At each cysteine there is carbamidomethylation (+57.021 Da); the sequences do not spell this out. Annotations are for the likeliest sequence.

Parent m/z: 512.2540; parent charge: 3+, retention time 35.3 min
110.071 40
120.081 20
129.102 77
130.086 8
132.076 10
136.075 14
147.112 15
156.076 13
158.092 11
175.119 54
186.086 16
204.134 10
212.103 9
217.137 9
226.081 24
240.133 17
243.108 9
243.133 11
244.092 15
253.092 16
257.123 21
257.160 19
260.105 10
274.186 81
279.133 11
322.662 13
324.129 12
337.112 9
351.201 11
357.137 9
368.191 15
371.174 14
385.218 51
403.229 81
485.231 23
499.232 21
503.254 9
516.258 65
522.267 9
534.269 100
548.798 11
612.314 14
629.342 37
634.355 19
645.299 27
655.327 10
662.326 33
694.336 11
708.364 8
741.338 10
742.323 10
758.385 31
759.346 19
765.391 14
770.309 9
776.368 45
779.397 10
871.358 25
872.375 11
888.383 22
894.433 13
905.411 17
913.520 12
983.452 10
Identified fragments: 175.119 y1 +R; 274.186 y2 +V; 403.229 y3 +E; 534.269 y4 +M; 662.326 y5 +Q; 776.368 y6 +N; 905.411 y7 +E; 257.160 b2 +KQ; 385.218 b3 +Q; 516.258 b4 +M; 629.342 b5 +L; 758.385 b6 +E; 158.092 y1-NH3; 645.299 y5-NH3; 322.662 y5-H2O^2; 759.346 y6-NH3; 888.383 y7-NH3; 240.133 b2-NH3; 120.081 b2-H2O^2; 368.191 b3-NH3; 499.232 b4-NH3; 612.314 b5-NH3; 983.452 b8-NH3; 226.081 int EN-H2O; 243.108 int NQ; 243.133 int LE; 244.092 int EN; 257.123 int QQ; 260.105 int QM; 485.231 int LENQ
Proposed peptides: {"KQQMLENQMEVR with an M+1 precursor": "strong, 90%"}
Formula: C62H108N20O21S2 | Theoretical neutral mass: 1532.7439 Da | Source protein: Spectrin beta chain, non-erythrocytic 1 (SPTBN1, Q01082) | Location: 1421-1432 | Species: Homo sapiens

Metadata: The specimen is from Homo sapiens. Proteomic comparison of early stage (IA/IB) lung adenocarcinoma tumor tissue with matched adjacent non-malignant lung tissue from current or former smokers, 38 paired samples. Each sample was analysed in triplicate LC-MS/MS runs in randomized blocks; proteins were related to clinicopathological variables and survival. Sample details: material: lung tissue; clinical group: adjacent non-malignant lung tissue; method: nanoLC-MS/MS, Q Exactive Plus, data-dependent, label-free. Peptides were produced with trypsin as the protease. The spectra were recorded with HCD fragmentation.